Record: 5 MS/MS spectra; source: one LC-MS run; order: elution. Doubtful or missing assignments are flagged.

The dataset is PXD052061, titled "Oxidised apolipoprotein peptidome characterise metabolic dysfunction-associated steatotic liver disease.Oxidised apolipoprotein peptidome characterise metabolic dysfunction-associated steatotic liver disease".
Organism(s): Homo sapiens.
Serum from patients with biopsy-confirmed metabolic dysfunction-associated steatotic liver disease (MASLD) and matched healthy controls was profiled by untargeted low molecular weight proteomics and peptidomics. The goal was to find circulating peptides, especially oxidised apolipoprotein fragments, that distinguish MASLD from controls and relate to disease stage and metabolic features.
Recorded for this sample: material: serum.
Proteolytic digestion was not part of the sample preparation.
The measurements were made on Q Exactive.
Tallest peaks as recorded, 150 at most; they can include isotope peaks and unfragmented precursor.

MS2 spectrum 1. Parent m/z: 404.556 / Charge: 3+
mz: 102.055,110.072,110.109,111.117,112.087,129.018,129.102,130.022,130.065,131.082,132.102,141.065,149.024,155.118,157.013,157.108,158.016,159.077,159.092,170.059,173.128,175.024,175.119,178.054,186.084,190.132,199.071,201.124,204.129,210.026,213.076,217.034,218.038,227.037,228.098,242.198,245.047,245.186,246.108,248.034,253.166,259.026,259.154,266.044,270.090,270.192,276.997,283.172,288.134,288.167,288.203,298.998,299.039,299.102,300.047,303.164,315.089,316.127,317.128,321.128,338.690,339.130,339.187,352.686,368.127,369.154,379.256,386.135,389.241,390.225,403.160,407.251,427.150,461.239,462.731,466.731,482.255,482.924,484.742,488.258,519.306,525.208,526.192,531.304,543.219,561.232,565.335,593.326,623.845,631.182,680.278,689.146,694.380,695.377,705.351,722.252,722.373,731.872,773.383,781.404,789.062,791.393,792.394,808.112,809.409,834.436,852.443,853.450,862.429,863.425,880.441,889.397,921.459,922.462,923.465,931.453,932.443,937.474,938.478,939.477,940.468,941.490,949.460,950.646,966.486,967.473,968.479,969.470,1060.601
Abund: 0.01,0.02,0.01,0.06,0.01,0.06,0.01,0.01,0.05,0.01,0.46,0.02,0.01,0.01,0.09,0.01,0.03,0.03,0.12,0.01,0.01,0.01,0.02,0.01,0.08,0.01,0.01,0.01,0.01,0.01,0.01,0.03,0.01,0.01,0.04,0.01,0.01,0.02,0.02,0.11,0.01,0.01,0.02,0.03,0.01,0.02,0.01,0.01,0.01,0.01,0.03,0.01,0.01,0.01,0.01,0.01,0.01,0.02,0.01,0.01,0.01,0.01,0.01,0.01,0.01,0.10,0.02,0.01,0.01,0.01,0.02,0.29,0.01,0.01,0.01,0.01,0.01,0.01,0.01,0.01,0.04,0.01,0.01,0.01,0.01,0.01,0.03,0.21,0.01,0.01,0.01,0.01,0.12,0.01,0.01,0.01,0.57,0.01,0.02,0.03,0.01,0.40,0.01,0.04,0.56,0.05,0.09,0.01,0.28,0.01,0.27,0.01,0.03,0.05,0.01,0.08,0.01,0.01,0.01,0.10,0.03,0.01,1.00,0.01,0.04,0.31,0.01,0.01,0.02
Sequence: APGRPGWTGSLL
Chance of being right: 0.90
Also possible: RIHWESASLL (0.05)
Peak labels for the leading candidate: 132.102 is y1, 245.186 is y2, 389.241 is y4, 722.373 is b7, 880.441 is b9, 967.473 is b10, 705.351 is b7-17, 352.686 is b7-18^2, 862.429 is b9-18, 949.460 is b10-18, 694.380 is a7, 852.443 is a9, 939.477 is a10, 131.082 is TG-28 internal, 141.065 is TG-18 internal, 159.077 is TG internal, 173.128 is SL-28 internal, 201.124 is SL internal, 228.098 is TGS-18 internal, 246.108 is TGS internal, 288.134 is WT internal, 112.087 is imm. R-17, 159.092 is imm. W, 853.450 is a9 isotope, 863.425 is b9-18 isotope, 968.479 is b10 isotope

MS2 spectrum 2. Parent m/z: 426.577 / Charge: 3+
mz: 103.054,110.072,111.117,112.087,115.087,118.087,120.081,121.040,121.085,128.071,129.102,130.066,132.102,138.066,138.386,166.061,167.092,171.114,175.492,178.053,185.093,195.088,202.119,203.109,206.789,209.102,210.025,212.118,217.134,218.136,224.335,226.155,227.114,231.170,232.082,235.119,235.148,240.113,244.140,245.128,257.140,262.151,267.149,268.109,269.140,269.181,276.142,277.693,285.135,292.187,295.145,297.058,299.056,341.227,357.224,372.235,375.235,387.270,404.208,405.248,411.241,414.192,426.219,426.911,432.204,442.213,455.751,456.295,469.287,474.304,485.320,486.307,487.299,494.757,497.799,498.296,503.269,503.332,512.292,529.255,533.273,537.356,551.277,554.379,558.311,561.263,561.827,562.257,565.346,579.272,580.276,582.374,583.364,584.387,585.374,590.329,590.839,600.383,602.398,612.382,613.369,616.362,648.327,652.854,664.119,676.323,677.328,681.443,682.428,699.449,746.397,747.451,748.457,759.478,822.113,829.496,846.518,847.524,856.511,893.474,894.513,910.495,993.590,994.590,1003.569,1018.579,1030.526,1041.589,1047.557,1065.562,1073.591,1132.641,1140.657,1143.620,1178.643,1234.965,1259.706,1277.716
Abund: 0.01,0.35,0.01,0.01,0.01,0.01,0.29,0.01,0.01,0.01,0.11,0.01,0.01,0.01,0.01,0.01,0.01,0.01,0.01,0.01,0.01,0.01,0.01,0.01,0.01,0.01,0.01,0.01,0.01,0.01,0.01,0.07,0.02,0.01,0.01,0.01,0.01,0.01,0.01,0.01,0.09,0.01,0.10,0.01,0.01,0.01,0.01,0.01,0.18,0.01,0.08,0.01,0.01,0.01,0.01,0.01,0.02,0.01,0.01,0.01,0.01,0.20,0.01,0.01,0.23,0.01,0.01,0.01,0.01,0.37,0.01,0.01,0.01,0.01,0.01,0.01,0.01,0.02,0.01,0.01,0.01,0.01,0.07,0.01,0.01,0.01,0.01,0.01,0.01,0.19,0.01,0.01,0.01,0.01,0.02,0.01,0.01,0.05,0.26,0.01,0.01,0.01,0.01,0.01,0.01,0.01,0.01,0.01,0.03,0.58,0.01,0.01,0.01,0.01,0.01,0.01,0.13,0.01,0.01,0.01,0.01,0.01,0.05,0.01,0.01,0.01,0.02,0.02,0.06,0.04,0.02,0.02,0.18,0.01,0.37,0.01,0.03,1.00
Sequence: HFFFPKSRIV
Chance of being right: 0.99
Also possible: none close
Peak labels: 118.087 is y1, 231.170 is y2, 387.270 is y3, 474.304 is y4, 602.398 is y5, 699.449 is y6, 846.518 is y7, 993.590 is y8, 1140.657 is y9, 285.135 is b2, 432.204 is b3, 579.272 is b4, 676.323 is b5, 1047.557 is b8, 456.295 is y4-18, 584.387 is y5-18, 585.374 is y5-17, 681.443 is y6-18, 682.428 is y6-17, 341.227 is y6-18^2, 829.496 is y7-17, 561.827 is y9-18^2, 414.192 is b3-18, 561.263 is b4-18, 1030.526 is b8-17, 1143.620 is b9-17, 257.140 is a2, 404.208 is a3, 551.277 is a4, 648.327 is a5, 1277.716 is prec, 217.134 is FP-28 internal, 226.155 is PK internal, 244.140 is SR internal, 245.128 is FP internal, 267.149 is FF-28 internal, 295.145 is FF internal, 357.224 is SRI internal, 372.235 is KSR internal, 442.213 is FFF internal, 469.287 is PKSR internal, 485.320 is KSRI internal, 582.374 is PKSRI internal, 110.072 is imm. H, 112.087 is imm. R-17, 120.081 is imm. F, 121.085 is imm. F isotope, 218.136 is FP-28 internal isotope, 580.276 is b4 isotope, 677.328 is b5 isotope, 847.524 is y7 isotope, 994.590 is y8 isotope

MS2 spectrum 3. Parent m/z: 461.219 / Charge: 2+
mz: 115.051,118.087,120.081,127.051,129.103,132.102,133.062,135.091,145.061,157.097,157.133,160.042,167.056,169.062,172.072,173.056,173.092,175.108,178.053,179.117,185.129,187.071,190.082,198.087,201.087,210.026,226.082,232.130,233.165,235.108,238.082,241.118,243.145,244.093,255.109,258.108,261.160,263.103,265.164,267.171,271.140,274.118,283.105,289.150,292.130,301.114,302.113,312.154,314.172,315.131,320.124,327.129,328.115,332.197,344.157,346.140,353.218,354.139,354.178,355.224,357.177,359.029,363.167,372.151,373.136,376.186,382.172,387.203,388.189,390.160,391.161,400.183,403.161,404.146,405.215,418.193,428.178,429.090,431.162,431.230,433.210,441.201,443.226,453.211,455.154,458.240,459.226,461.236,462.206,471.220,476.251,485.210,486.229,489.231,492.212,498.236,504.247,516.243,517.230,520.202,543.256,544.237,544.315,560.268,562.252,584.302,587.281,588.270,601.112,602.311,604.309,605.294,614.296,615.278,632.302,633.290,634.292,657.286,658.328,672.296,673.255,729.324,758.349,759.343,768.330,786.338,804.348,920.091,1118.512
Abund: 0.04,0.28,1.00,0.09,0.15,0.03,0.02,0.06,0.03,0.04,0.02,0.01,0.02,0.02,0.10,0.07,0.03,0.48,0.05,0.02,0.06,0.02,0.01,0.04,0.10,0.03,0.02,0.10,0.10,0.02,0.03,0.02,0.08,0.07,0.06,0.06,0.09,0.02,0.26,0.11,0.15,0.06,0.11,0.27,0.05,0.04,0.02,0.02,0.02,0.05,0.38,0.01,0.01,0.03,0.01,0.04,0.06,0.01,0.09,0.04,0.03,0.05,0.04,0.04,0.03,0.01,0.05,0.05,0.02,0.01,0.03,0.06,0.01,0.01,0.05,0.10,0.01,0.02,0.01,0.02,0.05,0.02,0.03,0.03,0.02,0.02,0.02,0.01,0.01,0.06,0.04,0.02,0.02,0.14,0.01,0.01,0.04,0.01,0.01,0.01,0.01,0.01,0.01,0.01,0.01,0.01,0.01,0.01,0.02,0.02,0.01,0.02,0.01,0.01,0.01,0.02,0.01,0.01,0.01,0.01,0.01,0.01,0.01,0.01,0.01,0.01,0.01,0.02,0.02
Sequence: GDFLAEGGGV
Chance of being right: 0.99
Also possible: none close
Peak labels: 118.087 is y1, 175.108 is y2, 232.130 is y3, 289.150 is y4, 418.193 is y5, 489.231 is y6, 602.311 is y7, 173.056 is b2, 320.124 is b3, 433.210 is b4, 504.247 is b5, 633.290 is b6, 804.348 is b9, 157.097 is y2-18, 271.140 is y4-18, 400.183 is y5-18, 471.220 is y6-18, 584.302 is y7-18, 302.113 is b3-18, 615.278 is b6-18, 672.296 is b7-18, 729.324 is b8-18, 786.338 is b9-18, 145.061 is a2, 292.130 is a3, 405.215 is a4, 476.251 is a5, 605.294 is a6, 115.051 is GG internal, 157.133 is LA-28 internal, 169.062 is EG-18 internal, 172.072 is GGG internal, 173.092 is AE-28 internal, 185.129 is LA internal, 187.071 is EG internal, 201.087 is AE internal, 226.082 is EGG-18 internal, 233.165 is FL-28 internal, 235.108 is DF-28 internal, 244.093 is EGG internal, 258.108 is AEG internal, 261.160 is FL internal, 263.103 is DF internal, 301.114 is EGGG internal, 314.172 is LAE internal, 315.131 is AEGG internal, 332.197 is FLA internal, 376.186 is DFL internal, 461.236 is FLAE internal, 120.081 is imm. F, 634.292 is b6 isotope

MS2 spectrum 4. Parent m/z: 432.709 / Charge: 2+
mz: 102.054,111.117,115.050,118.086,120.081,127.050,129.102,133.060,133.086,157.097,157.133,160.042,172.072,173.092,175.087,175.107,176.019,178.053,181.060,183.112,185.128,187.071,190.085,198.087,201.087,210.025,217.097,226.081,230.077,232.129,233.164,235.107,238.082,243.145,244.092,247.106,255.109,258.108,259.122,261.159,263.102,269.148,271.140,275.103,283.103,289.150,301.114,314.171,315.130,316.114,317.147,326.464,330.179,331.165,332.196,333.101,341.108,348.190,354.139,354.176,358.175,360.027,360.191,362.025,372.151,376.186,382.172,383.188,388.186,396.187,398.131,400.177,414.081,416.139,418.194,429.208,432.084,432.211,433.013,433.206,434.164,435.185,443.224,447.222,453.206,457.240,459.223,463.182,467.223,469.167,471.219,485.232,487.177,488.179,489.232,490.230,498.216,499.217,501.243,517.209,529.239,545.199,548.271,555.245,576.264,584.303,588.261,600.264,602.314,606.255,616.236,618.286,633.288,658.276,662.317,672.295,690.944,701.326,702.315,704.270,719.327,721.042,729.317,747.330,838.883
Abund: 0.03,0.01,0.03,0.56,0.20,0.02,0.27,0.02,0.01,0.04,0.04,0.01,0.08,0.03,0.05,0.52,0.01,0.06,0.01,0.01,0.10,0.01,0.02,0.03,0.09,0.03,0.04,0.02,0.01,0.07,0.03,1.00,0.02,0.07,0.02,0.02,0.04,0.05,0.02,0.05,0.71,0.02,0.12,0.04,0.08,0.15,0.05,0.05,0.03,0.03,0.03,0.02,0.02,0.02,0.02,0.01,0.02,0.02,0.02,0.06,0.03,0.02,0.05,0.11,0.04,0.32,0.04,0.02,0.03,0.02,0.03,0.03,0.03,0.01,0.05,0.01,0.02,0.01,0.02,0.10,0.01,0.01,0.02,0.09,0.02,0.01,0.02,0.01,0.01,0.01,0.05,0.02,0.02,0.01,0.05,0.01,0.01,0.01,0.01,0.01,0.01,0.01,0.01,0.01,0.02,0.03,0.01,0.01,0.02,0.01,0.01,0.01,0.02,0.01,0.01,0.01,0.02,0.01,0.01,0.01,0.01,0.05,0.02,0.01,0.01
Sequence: DFLAEGGGV
Chance of being right: 0.95
Also possible: none close
Peak labels: 118.086 is y1, 175.107 is y2, 232.129 is y3, 289.150 is y4, 418.194 is y5, 489.232 is y6, 602.314 is y7, 263.102 is b2, 376.186 is b3, 447.222 is b4, 576.264 is b5, 633.288 is b6, 747.330 is b8, 157.097 is y2-18, 271.140 is y4-18, 471.219 is y6-18, 584.303 is y7-18, 358.175 is b3-18, 429.208 is b4-18, 672.295 is b7-18, 729.317 is b8-18, 235.107 is a2, 348.190 is a3, 548.271 is a5, 115.050 is GG internal, 157.133 is LA-28 internal, 172.072 is GGG internal, 173.092 is AE-28 internal, 185.128 is LA internal, 187.071 is EG internal, 201.087 is AE internal, 226.081 is EGG-18 internal, 233.164 is FL-28 internal, 244.092 is EGG internal, 258.108 is AEG internal, 261.159 is FL internal, 301.114 is EGGG internal, 314.171 is LAE internal, 315.130 is AEGG internal, 332.196 is FLA internal, 102.054 is imm. E, 120.081 is imm. F

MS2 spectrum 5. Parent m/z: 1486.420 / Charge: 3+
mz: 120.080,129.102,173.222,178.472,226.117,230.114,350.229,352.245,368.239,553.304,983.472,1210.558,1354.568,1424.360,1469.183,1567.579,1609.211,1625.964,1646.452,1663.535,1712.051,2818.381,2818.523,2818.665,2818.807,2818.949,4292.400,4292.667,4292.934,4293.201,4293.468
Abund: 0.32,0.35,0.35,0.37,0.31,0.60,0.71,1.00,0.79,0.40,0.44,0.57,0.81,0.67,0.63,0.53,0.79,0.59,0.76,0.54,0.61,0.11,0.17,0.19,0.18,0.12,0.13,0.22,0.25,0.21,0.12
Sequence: not identified